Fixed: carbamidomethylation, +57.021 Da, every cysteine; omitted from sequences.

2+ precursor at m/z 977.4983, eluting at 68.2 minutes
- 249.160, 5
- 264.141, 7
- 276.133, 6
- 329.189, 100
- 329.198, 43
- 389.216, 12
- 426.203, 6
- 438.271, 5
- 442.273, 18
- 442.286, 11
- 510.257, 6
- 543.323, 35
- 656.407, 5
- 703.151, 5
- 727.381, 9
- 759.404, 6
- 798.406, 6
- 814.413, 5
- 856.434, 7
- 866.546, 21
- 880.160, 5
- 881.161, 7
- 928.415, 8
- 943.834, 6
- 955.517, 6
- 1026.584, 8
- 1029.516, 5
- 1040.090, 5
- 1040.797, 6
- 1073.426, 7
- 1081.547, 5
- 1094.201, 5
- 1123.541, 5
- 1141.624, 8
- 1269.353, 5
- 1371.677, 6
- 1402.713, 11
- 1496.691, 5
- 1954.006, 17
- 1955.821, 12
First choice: FQIYFDNCPLLTIPGR
Confidence in the match: 0.99
Mods: only the fixed ones
Molecular formula: C91H136N22O24S
Calculated mass: 1952.9819 Da
Precursor error: +0.1 ppm
Share of listed intensity explained: 48%
Backbone bonds with an ion: 9 of 15
Protein: ATP-dependent RNA helicase DHX15 (DHX15, O43143)
Position in protein: 300-315
Organism: Homo sapiens
Observed mass: 1952.982 Da
Stretches of unproven order: F1-Q2, F5-N7, P9-L10, P14-R16
Annotation: b2 at 276.13, y3 at 329.19, b3 at 389.22, y4 at 442.27, y5 at 543.32, y6 at 656.41, y8 at 866.55, b7 at 928.42, y9 at 1026.58, y12 at 1402.71

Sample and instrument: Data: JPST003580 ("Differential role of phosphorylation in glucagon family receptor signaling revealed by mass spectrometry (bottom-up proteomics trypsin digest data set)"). The material is from Homo sapiens. The sample: strain: FreeStyle 293-F; material: cells; treatment: glucagon (1-29); dose: 1 µM; time: 10 min. The peptides come from proteins digested with trypsin.